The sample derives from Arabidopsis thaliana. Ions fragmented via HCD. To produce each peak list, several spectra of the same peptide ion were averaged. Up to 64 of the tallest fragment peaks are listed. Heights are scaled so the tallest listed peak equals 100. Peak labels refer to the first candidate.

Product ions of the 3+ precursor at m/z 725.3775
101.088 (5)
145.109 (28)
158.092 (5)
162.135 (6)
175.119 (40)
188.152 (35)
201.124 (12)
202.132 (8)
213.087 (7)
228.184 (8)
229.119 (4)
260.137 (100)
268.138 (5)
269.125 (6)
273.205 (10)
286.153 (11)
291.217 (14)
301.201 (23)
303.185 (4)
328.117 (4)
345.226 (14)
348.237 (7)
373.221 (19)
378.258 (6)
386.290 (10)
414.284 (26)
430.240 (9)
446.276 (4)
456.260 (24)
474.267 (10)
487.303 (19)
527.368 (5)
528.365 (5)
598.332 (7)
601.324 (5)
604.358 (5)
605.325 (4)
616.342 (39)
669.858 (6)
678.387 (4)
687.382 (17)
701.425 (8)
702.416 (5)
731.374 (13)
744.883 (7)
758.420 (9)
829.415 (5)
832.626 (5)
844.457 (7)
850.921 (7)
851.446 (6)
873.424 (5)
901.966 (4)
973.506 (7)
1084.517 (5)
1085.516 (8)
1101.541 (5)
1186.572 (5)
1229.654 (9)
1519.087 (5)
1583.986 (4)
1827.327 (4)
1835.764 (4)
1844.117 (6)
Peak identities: 175.119 y1 +R | 303.185 y2 +Q | 487.303 y4 +AL | 616.342 y5 +E | 731.374 y6 +D | 844.457 y7 +L | 973.506 y8 +E | 1101.541 y9 +Q | 687.382 y10++ +K(itraq4) | 744.883 y11++ +D | 850.921 y13++ +PD | 260.137 b1 +(itraq4)-D | 373.221 b2 +I | 474.267 b3 +T | 601.324 b8++ | 158.092 y1-NH3 | 286.153 y2-NH3 | 598.332 y5-H2O | 1084.517 y9-NH3 | 678.387 y10-H2O++ | 456.260 b3-H2O | 345.226 a2 | 446.276 a3 | 201.124 internal LD-CO | 213.087 internal PD | 229.119 internal LD | 328.117 internal PDD | 145.109 cleaved tag
Hits:
1) (itraq4)-DITPDDK(itraq4)QELDEALQR 99%
PTMs: an iTRAQ 4-plex tag on the N-terminus and an iTRAQ 4-plex tag on K7; Calculated monoisotopic mass: 2173.1106 Da; Bond coverage: 13 of 15